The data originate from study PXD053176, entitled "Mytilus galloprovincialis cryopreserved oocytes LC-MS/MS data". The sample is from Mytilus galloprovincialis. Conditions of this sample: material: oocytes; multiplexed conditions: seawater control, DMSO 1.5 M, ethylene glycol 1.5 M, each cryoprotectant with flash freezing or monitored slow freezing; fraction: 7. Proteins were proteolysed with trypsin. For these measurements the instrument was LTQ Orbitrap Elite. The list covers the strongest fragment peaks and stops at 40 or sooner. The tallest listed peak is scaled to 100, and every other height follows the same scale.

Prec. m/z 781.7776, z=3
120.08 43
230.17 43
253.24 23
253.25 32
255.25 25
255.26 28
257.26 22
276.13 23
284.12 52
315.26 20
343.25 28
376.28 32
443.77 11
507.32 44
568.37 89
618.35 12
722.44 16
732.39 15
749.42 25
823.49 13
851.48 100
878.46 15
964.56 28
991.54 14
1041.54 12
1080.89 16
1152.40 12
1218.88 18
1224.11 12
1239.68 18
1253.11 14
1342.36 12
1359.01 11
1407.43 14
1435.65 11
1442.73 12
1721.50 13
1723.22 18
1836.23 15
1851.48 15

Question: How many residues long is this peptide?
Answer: A total of 16 residues.

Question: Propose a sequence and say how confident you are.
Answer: {"(+229.16)-IPQPGEIFQIIENQMK(+229.16)": "99%"}

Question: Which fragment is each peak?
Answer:
ion	m/z
Imm-F	120.08
tag ion	230.17
int. FQ	276.13
int. PGE	284.12
a1	315.26
b1	343.25
y1	376.28
y2	507.32
b3	568.37
y3-NH3	618.35
b5	722.44
y4-NH3	732.39
y4	749.42
a6	823.49
b6	851.48
y5	878.46
b7	964.56
y6	991.54

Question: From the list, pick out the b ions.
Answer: b1, b3, b5, b6 and b7.

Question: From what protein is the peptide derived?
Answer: Selenoprotein T (MGAL_10B059924, A0A8B6FTF0), residues 69 to 84.

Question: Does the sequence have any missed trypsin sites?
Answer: No.

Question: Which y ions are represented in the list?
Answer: y1, y2, y4, y5 and y6.